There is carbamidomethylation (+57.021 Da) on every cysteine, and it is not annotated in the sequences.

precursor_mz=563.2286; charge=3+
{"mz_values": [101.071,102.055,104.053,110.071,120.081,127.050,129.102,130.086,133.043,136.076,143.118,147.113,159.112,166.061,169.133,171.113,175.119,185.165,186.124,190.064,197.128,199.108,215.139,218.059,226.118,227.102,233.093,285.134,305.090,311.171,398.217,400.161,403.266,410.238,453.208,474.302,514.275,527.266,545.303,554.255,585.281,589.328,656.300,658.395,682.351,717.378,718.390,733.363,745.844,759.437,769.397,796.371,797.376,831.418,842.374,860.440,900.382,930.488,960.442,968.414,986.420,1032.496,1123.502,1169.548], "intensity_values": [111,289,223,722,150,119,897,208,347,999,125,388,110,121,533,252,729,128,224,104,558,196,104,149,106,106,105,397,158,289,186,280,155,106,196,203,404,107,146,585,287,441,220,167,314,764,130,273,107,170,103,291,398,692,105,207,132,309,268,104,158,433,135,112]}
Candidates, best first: {"CGSMEYYDKTYDR": 0.99}
Elemental formula: C71H102N18O26S2 | Protein: Eukaryotic translation initiation factor 3 subunit D (DPMN_041389, A0A9D4CZB3) | Observed mass: 1686.664 Da
Peak annotations:
102.055	immonium E
104.053	immonium M
133.043	a(1)
136.076	immonium Y
175.119	y(1)
190.064	a(2)
218.059	b(2)
305.090	b(3)
453.208	y(3)
554.255	y(4)
682.351	y(5)
797.376	y(6)
960.442	y(7)
1123.502	y(8)

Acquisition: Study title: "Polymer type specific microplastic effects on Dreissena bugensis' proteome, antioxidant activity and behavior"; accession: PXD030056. The biological material was derived from Dreissena rostriformis bugensis. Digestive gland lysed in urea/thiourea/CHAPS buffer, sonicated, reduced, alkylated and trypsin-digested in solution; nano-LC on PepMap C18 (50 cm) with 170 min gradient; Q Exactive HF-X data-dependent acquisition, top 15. Sample conditions: material: digestive gland. Digestion enzyme: trypsin. The measurements were made on Q Exactive HF-X.